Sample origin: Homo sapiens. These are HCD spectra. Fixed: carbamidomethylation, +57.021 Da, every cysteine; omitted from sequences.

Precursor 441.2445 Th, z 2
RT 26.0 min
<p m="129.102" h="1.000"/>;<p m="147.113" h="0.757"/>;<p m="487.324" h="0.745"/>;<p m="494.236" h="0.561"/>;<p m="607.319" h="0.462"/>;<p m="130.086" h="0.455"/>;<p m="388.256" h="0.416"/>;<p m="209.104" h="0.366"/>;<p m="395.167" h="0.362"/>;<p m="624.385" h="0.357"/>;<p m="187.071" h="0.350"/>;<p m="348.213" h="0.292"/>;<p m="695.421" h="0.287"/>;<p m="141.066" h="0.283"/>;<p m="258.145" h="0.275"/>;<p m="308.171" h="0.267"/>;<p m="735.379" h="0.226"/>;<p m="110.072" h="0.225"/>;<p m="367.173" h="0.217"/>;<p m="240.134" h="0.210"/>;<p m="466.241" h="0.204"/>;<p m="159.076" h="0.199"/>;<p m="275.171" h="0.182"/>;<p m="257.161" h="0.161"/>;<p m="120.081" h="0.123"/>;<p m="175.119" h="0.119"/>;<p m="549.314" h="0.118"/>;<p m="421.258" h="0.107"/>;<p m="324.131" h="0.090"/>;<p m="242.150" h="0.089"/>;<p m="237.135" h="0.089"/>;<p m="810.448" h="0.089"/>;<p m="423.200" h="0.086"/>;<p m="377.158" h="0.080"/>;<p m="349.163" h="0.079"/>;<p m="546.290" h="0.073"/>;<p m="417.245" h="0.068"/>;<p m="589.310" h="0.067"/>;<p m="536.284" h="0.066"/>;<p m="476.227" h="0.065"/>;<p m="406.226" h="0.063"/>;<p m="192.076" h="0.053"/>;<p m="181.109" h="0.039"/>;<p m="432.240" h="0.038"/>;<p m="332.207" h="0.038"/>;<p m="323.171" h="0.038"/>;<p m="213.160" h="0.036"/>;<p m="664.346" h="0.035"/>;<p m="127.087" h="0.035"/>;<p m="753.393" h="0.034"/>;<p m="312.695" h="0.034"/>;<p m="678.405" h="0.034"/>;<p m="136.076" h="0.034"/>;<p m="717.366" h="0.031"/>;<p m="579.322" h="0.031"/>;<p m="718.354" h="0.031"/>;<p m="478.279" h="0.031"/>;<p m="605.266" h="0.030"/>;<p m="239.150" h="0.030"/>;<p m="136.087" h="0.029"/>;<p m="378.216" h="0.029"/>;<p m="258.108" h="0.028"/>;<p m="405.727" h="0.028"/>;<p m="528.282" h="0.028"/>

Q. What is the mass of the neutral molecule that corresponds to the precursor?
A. From (m/z − 1.00728) × 2 we get 880.474 Da.

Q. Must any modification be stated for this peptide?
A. No, there is none to report.

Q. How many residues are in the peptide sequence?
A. 8 residues long.

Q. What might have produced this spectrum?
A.
1) ADAHVLQK - 99%

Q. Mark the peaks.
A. 110.07 [imm H], 129.10 [y1-H2O], 130.09 [y1-NH3], 147.11 [y1], 159.08 [a2], 181.11 [int AH-CO], 187.07 [b2], 209.10 [int AH], 213.16 [int VL], 237.14 [int HV], 242.15 [int LQ], 257.16 [y2-H2O], 258.11 [b3], 258.15 [y2-NH3], 275.17 [y2], 308.17 [int AHV], 312.70 [y5(2+)], 324.13 [int DAH], 348.21 [y6(2+)], 367.17 [a4], 377.16 [b4-H2O], 388.26 [y3], 395.17 [b4], 405.73 [y7(2+)], 421.26 [int AHVL], 423.20 [int DAHV], 432.24 [parent-H2O(2+)], 466.24 [a5], 476.23 [b5-H2O], 478.28 [int HVLQ], 487.32 [y4], 494.24 [b5], 579.32 [a6], 589.31 [b6-H2O], 607.32 [b6], 624.39 [y5], 695.42 [y6], 717.37 [b7-H2O], 718.35 [b7-NH3], 735.38 [b7], 810.45 [y7]

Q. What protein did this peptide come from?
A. N-alpha-acetyltransferase 50 (NAA50, Q9GZZ1), residues 145 to 152.